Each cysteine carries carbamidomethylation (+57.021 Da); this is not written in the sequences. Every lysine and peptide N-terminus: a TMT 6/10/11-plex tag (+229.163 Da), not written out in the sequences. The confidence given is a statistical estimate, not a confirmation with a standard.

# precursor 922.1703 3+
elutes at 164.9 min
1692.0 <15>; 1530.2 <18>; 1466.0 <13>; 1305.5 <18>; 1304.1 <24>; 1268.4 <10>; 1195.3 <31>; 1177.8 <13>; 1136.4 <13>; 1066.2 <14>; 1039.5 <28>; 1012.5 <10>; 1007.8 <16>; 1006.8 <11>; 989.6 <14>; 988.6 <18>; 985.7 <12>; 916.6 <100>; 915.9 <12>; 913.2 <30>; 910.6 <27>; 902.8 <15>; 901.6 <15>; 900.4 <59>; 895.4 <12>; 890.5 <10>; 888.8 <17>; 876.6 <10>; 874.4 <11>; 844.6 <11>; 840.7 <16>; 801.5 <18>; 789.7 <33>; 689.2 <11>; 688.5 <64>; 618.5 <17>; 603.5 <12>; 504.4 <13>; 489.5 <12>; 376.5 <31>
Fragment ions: 376.5 [y1 +K], 489.5 [y2 +I], 603.5 [y3 +N], 789.7 [y4 +W], 1530.2 [y11], 1039.5 [y15^2], 688.5 [b4], 801.5 [b5 +L], 618.5 [b8^2 +DYR], 888.8 [b13^2], 988.6 [b15^2 +SL], 1195.3 [b18^2 +WNI]
Proposed peptides:
- ELTDLDYRPIAMQSLWNIK [0.99]
Mods: only the fixed ones | Mass error: -5.2 ppm | From protein: Phosphatidylinositol 3,4,5-trisphosphate 5-phosphatase 2 (Inppl1, Q6P549) | Protein positions: 492-510

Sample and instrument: The sample derives from Mus musculus. Recorded for this sample: strain: Diversity Outbred; material: heart; mixed in run: 10 mice of ages 6, 12 and 18 months, both sexes. The proteins had been digested by trypsin. The instrument was Orbitrap Fusion, and the fragmentation method was CID. The fragment scans are low resolution (about ±0.5 m/z).